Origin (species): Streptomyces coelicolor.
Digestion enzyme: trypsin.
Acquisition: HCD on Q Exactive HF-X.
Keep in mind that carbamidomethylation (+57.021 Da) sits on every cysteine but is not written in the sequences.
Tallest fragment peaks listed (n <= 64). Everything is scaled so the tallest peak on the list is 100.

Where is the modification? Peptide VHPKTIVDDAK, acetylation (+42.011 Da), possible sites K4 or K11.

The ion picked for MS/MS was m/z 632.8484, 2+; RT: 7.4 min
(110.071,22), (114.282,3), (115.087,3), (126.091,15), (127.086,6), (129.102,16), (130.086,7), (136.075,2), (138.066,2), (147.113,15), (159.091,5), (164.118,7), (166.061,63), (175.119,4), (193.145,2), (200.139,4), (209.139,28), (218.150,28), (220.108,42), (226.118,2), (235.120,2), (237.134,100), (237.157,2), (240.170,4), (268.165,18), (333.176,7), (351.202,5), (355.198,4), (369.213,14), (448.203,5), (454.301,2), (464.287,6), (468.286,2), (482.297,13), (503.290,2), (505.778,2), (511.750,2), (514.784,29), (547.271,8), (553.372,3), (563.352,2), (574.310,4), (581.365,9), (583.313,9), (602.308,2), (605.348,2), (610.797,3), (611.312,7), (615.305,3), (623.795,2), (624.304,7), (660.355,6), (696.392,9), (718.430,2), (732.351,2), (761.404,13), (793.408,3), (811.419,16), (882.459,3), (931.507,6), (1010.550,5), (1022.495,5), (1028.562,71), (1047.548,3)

The evidence from y1 at 147.113, y2 at 218.150 and y7 at 761.404 fits K4 and not K11. The modified site is K4, giving VHPK(+42.01)TIVDDAK.

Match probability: 99%
Marked peaks: b2 (237.134) | y9 (1028.562) | y9²⁺ (514.784) | a2 (209.139) | y2 (218.150) | H immonium (110.071) | int. PK(+42.01) (268.165) | y1-H2O (129.102) | K(ac)-NH3 immonium (126.091) | y1 (147.113) | int. PK(+42.01)T (369.213) | y7 (761.404) | int. PK(+42.01)TI (482.297) | int. PK(+42.01)TIV (581.365) | int. PK(+42.01)TIVD (696.392) | y10²⁺ (583.313) | y5 (547.271) | y1-NH3 (130.086) | y3 (333.176) | y8 (931.507) | y6 (660.355) | y4 (448.203) | b6-NH3²⁺ (351.202) | y9-H2O (1010.550) | int. PK(+42.01)-CO (240.170) | y10-H2O²⁺ (574.310) | y2-H2O (200.139) | b9 (1047.548) | y9-H2O²⁺ (505.778) | b6 (718.430) | int. HP (235.120)